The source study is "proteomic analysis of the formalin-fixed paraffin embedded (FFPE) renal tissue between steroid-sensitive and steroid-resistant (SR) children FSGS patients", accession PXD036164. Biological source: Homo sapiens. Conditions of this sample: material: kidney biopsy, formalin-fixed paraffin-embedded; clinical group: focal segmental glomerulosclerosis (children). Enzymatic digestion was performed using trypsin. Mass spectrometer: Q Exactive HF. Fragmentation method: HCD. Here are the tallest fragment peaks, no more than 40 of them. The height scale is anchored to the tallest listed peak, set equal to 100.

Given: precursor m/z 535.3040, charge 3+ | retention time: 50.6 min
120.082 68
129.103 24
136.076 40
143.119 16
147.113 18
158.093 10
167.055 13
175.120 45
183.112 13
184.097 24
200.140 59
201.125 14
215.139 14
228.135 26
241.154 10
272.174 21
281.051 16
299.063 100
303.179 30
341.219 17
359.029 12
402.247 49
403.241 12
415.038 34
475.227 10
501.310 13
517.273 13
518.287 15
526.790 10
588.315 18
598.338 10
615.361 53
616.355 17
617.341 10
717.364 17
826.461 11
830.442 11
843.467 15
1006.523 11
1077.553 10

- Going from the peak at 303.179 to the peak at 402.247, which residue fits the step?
  A gap of 99.068 fits valine (V), residue mass 99.068.

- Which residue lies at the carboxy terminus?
  Arginine (R).

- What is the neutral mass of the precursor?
  Multiplying (m/z − 1.00728) by 3 gives a neutral mass of 1602.890 Da.

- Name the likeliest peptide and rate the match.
  NLLSVAYK(+100.02)NVVGAR
Confidence in the match: 90%

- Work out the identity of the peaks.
  immonium Y = 136.076 | y1-NH3 = 158.093 | y1 = 175.120 | internal-LS-H2O = 183.112 | a2 = 200.140 | internal-LS = 201.125 | b2 = 228.135 | y3 = 303.179 | b3 = 341.219 | y4 = 402.247 | y5 = 501.310 | y6-NH3 = 598.338 | y6 = 615.361 | y7 = 843.467 | y8 = 1006.523

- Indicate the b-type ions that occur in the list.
  b2 and b3.